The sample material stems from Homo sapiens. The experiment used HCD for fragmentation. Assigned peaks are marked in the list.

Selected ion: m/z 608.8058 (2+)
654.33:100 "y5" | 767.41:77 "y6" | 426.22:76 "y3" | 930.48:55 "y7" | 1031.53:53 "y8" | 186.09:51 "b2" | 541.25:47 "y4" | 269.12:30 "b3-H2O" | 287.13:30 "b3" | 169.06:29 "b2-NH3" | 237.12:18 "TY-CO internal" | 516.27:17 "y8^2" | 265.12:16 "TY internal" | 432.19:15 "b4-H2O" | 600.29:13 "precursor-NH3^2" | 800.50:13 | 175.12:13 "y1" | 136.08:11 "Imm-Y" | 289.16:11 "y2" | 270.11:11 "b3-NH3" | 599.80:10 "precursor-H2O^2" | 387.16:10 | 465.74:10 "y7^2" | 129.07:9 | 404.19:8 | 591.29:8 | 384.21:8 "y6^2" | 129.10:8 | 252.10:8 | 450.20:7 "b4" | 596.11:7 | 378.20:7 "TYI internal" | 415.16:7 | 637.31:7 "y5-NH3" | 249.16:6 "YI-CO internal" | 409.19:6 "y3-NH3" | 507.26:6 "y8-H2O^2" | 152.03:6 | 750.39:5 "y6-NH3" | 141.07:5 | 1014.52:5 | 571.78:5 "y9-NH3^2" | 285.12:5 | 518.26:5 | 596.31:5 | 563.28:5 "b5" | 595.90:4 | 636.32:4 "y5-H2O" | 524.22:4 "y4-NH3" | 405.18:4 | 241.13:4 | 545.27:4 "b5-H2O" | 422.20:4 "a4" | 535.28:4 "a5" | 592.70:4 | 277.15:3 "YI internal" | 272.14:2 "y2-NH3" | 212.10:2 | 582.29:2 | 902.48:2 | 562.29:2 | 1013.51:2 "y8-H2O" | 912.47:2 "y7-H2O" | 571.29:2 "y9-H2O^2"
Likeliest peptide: GQTYIIDHNR (confidence 99%)
Modifications: none
Molecular formula: C52H81N17O17
Precursor error: -2.1 ppm
Explained intensity: 85%
Backbone bonds with an ion: 8 of 9
Protein: KICSTOR complex protein ITFG2 (ITFG2, Q969R8)
Residues: 330-339
Species: Homo sapiens
Residues the ladder does not order: G1-Q2